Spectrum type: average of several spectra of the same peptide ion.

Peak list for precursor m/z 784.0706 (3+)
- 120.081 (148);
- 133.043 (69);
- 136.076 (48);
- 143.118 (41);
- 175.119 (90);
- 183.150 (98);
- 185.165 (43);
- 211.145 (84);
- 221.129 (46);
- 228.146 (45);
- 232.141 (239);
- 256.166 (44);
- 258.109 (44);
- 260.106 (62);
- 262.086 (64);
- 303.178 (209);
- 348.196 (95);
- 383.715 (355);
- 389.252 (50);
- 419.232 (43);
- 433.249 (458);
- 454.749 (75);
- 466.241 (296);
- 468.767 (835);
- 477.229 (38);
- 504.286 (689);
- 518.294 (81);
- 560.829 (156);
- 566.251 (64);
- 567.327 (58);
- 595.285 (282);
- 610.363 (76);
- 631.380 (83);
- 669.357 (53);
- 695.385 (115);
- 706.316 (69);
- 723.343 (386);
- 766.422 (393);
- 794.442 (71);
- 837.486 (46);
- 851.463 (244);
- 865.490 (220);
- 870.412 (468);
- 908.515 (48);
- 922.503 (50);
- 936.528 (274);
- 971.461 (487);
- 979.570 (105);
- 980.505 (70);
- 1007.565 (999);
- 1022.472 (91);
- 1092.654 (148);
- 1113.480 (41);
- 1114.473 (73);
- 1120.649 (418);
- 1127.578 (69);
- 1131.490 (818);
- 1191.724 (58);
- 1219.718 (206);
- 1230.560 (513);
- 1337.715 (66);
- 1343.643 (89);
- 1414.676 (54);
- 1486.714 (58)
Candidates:
1. ARPLEQAVAAIVC(+57.02)TFQEYAGR (prob. 99%)
Modified residues: carbamidomethylation on C13; Elemental formula: C103H164N30O31S; Intensity explained: 89%; Cleavages seen: 17 of 20; Source protein: Protein S100-A3 (S100A3, P33764); Protein's organism: Homo sapiens
Labelled peaks: y1 (175.119) | y2 (232.141) | y3 (303.178) | y4 (466.241) | y5 (595.285) | y6 (723.343) | y7 (870.412) | y8 (971.461) | y9 (1131.490) | y9^2 (566.251) | y10 (1230.560) | y11 (1343.643) | y12 (1414.676) | b2 (228.146) | b5 (567.327) | b6 (695.385) | b6^2 (348.196) | b7 (766.422) | b7^2 (383.715) | b8 (865.490) | b8^2 (433.249) | b9 (936.528) | b9^2 (468.767) | b10 (1007.565) | b10^2 (504.286) | b11 (1120.649) | b11^2 (560.829) | b12 (1219.718) | b12^2 (610.363) | y6-NH3 (706.316) | y8-H2O^2 (477.229) | y9-H2O (1113.480) | y9-NH3 (1114.473) | a8 (837.486) | a10 (979.570) | a11 (1092.654) | a12 (1191.724) | int(PL-CO) (183.150) | int(PL) (211.145) | int(AAI) (256.166) | int(EQ) (258.109) | int(VC(+57.02)) (260.106) | int(C(+57.02)T) (262.086) | immonium F (120.081) | immonium C(cam) (133.043) | immonium Y (136.076)

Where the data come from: Sample source (organism): Homo sapiens. MS2 fragmentation method: HCD.